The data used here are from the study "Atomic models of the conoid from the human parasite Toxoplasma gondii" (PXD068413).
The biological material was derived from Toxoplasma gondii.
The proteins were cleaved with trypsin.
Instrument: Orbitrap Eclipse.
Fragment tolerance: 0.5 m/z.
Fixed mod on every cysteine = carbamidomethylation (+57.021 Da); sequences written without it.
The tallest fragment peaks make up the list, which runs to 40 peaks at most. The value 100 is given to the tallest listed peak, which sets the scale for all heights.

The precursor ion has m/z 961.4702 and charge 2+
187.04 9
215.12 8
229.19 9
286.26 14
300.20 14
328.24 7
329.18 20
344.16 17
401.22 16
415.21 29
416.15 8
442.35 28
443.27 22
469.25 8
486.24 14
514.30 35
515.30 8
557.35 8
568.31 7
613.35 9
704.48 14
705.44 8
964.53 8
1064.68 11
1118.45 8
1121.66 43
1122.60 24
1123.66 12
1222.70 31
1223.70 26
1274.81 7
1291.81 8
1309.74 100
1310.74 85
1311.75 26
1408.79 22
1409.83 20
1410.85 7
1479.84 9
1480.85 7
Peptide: VDLDAVSTGTCVFDLGPR
Match confidence: 99%
Competing matches: none found
Mods: only the fixed ones; Molecular formula: C82H132N22O29S; Matched intensity: 72%; Source protein: Proteophosphoglycan ppg4, related (TGME49_224540, S8F0G0); Position in protein: 3017-3034; Measured neutral mass: 1920.926 Da; Order taken from the database: V1-D2, T10-V12, G16-R18
Ions assigned: b2 (215.12), a3 (300.20), b3 (328.24), y3 (329.18), y4 (442.35), b4 (443.27), b5 (514.30), b5 M+1 (515.30), y5 (557.35), b6 (613.35), y6 (704.48), y6 M+1 (705.44), y9 (1064.68), y10 (1121.66), y10 M+1 (1122.60), y11 (1222.70), y11 M+1 (1223.70), y12 (1309.74), y12 M+1 (1310.74), y13 (1408.79), y13 M+1 (1409.83), y14 (1479.84)